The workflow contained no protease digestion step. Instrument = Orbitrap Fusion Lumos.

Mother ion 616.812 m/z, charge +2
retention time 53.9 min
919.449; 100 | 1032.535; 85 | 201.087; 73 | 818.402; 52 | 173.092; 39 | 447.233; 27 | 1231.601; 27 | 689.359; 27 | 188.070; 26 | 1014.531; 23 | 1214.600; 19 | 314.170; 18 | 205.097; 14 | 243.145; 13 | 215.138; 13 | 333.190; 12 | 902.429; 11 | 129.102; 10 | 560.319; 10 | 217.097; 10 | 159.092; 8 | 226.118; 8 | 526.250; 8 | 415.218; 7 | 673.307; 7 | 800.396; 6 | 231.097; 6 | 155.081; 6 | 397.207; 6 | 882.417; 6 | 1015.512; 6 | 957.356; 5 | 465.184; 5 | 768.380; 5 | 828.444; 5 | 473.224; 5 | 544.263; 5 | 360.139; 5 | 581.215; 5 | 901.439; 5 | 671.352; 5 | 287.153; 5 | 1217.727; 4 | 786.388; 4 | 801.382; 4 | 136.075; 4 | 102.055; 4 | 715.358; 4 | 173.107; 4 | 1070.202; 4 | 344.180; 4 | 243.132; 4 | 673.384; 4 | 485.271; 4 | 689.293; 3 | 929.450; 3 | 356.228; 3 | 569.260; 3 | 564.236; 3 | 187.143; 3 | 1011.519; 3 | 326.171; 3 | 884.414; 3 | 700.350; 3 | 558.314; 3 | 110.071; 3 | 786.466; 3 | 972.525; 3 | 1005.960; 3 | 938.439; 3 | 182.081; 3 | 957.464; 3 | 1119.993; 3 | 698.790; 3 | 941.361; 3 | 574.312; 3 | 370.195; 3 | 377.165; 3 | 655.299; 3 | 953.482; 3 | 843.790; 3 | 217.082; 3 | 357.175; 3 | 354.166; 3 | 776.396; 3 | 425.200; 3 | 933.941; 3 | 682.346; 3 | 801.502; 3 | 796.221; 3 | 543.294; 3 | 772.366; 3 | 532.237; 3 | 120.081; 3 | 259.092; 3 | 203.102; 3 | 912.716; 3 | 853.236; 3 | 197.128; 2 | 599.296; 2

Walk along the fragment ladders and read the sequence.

Precursor record: m/z 616.812 | charge 2+ | neutral mass 1231.609 Da.

From the C-terminus, the y series, with water plus one proton (19.018) as its origin:
y1 205.097: +186.079 = W
y2 333.190: +128.093 = K
y3 447.233: +114.043 = N
y4 560.319: +113.086 = L/I
y5 689.359: +129.040 = E
y6 818.402: +129.043 = E
y7 919.449: +101.047 = T
y8 1032.535: +113.086 = L/I
Last y ion to whole peptide (MH+): 200.08 = a mass that would fit A + E, or C + P

b series (read from the N-terminus; start 1.007, a proton):
b2 201.087: +200.080 = a mass that would fit A + E, or C + P
b3 314.170: +113.083 = L/I
b4 415.218: +101.048 = T
b5 544.263: +129.045 = E
b6 673.307: +129.044 = E
b7 786.388: +113.081 = L/I
Remaining mass between the last b ion and MH+ - H2O: 428.22 = a gap that this step does not resolve

What the steps support is <gap 200.080>LTEELNKW; they leave the rest open. L = Leu or Ile.

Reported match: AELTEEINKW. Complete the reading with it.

The gap of 200.080 is AE, calculated 200.080.
Peptide mass: 1231.608 Da (calculated).

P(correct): 99%
Peak labels: 102.055 (imm. E) | 159.092 (imm. W) | 173.092 (a2) | 187.143 (int. LT-CO) | 197.128 (int. LT-H2O) | 201.087 (b2) | 203.102 (int. TE-CO) | 205.097 (y1) | 215.138 (int. LT) | 231.097 (int. TE) | 243.132 (int. EL) | 243.145 (int. NK) | 259.092 (int. EE) | 314.170 (b3) | 326.171 (int. ELT-H2O) | 333.190 (y2) | 344.180 (int. ELT) | 356.228 (int. INK) | 357.175 (int. EIN) | 360.139 (int. TEE) | 397.207 (b4-H2O) | 415.218 (b4) | 447.233 (y3) | 473.224 (int. ELTE) | 485.271 (int. EINK) | 526.250 (b5-H2O) | 543.294 (y4-NH3) | 544.263 (b5) | 560.319 (y4) | 671.352 (y5-H2O) | 673.307 (b6) | 689.359 (y5) | 768.380 (b7-H2O) | 786.388 (b7) | 800.396 (y6-H2O) | 801.382 (y6-NH3) | 818.402 (y6) | 882.417 (b8-H2O) | 901.439 (y7-H2O) | 902.429 (y7-NH3) | 919.449 (y7) | 1014.531 (y8-H2O) | 1015.512 (y8-NH3) | 1032.535 (y8)